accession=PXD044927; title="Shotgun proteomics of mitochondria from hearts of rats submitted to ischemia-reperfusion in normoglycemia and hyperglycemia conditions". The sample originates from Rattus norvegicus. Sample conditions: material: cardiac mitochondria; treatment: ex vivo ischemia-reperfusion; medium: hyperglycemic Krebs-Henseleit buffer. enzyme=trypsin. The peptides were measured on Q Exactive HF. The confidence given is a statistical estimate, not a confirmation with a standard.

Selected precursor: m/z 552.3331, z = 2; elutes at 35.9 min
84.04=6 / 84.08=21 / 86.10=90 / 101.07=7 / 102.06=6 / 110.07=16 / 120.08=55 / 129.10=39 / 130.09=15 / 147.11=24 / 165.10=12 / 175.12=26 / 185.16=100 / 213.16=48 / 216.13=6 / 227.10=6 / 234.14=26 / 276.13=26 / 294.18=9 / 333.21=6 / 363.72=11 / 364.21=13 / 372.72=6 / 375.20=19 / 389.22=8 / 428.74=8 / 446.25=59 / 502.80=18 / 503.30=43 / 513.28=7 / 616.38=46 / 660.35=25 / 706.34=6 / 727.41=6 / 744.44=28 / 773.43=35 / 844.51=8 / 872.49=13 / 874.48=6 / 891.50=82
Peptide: VIFQLKAER, 99%
Chemical formula: C51H86N14O13 | Intensity explained: 74% | Cleavages seen: 7 of 8 | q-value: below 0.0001
Peak assignments:
m/z 84.04: imm. E-H2O
m/z 84.08: imm. K-NH3
m/z 86.10: imm. L/I
m/z 101.07: imm. Q
m/z 102.06: imm. E
m/z 120.08: imm. F
m/z 175.12: y1
m/z 185.16: a2
m/z 213.16: b2
m/z 276.13: int(FQ)
m/z 363.72: y6-H2O 2+
m/z 364.21: y6-NH3 2+
m/z 372.72: y6 2+
m/z 375.20: y3
m/z 389.22: int(IFQ)
m/z 446.25: y7 2+
m/z 502.80: y8 2+
m/z 503.30: y4
m/z 616.38: y5
m/z 727.41: y6-NH3
m/z 744.44: y6
m/z 874.48: y7-NH3
m/z 891.50: y7